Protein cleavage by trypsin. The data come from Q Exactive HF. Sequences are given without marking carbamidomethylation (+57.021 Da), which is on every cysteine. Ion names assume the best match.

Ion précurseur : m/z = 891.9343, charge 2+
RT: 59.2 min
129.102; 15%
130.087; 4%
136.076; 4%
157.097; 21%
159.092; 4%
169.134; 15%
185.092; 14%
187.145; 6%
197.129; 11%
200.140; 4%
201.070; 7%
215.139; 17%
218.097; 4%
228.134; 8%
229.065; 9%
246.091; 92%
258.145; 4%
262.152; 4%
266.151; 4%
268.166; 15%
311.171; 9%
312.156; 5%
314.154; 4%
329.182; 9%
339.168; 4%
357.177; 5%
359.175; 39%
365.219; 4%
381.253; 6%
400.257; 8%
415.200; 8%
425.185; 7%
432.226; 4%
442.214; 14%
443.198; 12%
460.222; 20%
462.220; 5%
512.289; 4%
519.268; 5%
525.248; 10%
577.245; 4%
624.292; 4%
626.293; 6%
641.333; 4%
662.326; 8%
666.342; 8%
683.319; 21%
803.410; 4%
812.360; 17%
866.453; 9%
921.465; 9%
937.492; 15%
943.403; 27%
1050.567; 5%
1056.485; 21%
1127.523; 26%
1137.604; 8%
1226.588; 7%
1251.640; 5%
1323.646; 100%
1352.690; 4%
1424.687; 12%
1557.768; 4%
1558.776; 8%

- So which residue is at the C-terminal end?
  K, lysine.

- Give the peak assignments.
  1323.646 -> y12, 246.091 -> b2, 359.175 -> b3, 943.403 -> y8, 1127.523 -> y10, 683.319 -> y6, 1056.485 -> y9, 460.222 -> b4, 812.360 -> y7, 215.139 -> int. LT, 169.134 -> int. PV-CO, 129.102 -> y1-H2O, 268.166 -> int. PVA, 442.214 -> b4-H2O, 443.198 -> b4-NH3, 1424.687 -> y13, 197.129 -> int. PV, 525.248 -> y4, 311.171 -> int. NLT-H2O, 329.182 -> int. NLT, 229.065 -> b2-NH3, 228.134 -> int. NL, 662.326 -> y12^2, 1226.588 -> y11, 381.253 -> int. PVAL, 626.293 -> y5, 187.145 -> int. LT-CO, 218.097 -> a2, 365.219 -> y3, 130.087 -> y1-NH3, 641.333 -> int. PVALME, 432.226 -> a4, 512.289 -> int. PVALM, 200.140 -> y2-H2O

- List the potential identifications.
  MNLTPVALMEGTCFAK, probability 99%
Likely also present: GGETSTNSIASIFAWSR, charge 2, m/z 892.43; its peaks: 262.152 -> y2, 519.268 -> y4, 866.453 -> y7, 937.492 -> y8, 1050.567 -> y9, 1137.604 -> y10, 1251.640 -> y11, 1352.690 -> y12